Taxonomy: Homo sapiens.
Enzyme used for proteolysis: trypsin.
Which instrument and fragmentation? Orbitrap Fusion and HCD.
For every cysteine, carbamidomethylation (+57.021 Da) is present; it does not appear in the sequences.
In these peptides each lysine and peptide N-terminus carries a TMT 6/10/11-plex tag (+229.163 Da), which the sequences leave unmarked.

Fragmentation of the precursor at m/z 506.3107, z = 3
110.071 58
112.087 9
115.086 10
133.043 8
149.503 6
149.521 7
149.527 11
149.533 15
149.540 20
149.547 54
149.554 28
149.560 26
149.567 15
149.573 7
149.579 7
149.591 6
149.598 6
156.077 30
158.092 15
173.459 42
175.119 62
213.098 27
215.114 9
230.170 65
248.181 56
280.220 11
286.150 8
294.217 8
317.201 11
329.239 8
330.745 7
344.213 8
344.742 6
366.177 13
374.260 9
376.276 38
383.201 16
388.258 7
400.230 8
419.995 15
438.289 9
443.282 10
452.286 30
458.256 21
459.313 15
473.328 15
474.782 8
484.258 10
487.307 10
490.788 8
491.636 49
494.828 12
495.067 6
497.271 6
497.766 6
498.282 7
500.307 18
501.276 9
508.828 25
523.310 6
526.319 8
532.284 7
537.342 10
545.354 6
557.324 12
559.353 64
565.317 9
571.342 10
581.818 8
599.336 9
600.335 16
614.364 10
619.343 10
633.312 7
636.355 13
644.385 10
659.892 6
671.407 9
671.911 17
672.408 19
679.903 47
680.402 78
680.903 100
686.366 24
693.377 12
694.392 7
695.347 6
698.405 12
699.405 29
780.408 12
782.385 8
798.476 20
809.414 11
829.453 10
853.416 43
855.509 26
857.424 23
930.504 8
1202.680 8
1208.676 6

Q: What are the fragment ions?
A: y1+ = 175.119, y3+ = 400.230, y4+ = 501.276, y5+ = 614.364, y7+ = 829.453, y8+ = 930.504, b1++ = 294.217, b2++ = 344.742, b3++ = 388.258, b4++ = 452.286, b5++ = 508.828, b6++ = 559.353, b8++ = 671.911, y1-NH3+ = 158.092, y2-NH3+ = 286.150, y3-NH3+ = 383.201, b4-H2O++ = 443.282, prec-H2O+++ = 500.307, imm(R-NH3) = 112.087, intact tag = 230.170, b8++ iso1 = 672.408

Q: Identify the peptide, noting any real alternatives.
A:
1. KTSQLTPQR, 99%

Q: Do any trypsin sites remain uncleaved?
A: 1 missed: after K1.